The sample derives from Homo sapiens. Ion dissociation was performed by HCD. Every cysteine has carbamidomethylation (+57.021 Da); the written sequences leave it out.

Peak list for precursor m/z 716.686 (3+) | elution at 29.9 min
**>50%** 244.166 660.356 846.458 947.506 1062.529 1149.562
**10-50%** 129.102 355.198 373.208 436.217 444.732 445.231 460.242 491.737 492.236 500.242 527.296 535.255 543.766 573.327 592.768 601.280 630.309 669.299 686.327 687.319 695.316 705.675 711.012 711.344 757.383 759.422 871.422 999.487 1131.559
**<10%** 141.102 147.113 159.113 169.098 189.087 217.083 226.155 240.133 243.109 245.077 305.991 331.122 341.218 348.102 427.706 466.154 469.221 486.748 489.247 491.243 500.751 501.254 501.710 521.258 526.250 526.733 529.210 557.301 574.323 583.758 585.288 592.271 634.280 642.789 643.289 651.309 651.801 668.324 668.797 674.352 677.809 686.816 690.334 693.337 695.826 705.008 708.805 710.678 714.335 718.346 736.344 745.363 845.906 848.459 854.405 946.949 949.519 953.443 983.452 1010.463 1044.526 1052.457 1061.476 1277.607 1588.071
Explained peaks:
m/z 129.102: b2++
m/z 147.113: y1+
m/z 189.087: int. TS
m/z 217.083: int. DT
m/z 226.155: y2-H2O+
m/z 243.109: int. NQ
m/z 244.166: y2+
m/z 245.077: int. DE
m/z 355.198: y3-H2O+
m/z 373.208: y3+
m/z 427.706: b8-NH3++
m/z 436.217: b8++
m/z 460.242: y4+
m/z 491.243: b9-H2O++
m/z 491.737: b9-NH3++
m/z 492.236: b9-NH3++ iso1
m/z 500.242: b9++
m/z 535.255: b10-NH3++
m/z 543.766: b10++
m/z 557.301: b5+
m/z 573.327: y5+
m/z 592.271: b11-H2O++
m/z 592.768: b11-NH3++
m/z 601.280: b11++
m/z 630.309: y12-H2O++
m/z 642.789: b12-H2O++
m/z 643.289: b12-NH3++
m/z 651.801: b12++
m/z 660.356: y6+
m/z 695.316: b13++
m/z 710.678: precursor-H2O+++
m/z 711.012: precursor-NH3+++
m/z 736.344: b14-NH3++
m/z 757.383: b7+
m/z 759.422: y7+
m/z 846.458: y8+
m/z 854.405: b8-NH3+
m/z 871.422: b8+
m/z 947.506: y9+
m/z 999.487: b9+
m/z 1044.526: y10-H2O+
m/z 1062.529: y10+
m/z 1131.559: y11-H2O+
m/z 1149.562: y11+
m/z 1277.607: y12+
Assignment: KKANDEANQSDTSVSLSEPK
Confidence: 99%
Modified residues: none
Chemical formula: C87H146N26O37
Protein: Centrosomal protein 43 (CEP43, O95684)
Order not fixed by the main ion series: A3-D5, E6-A7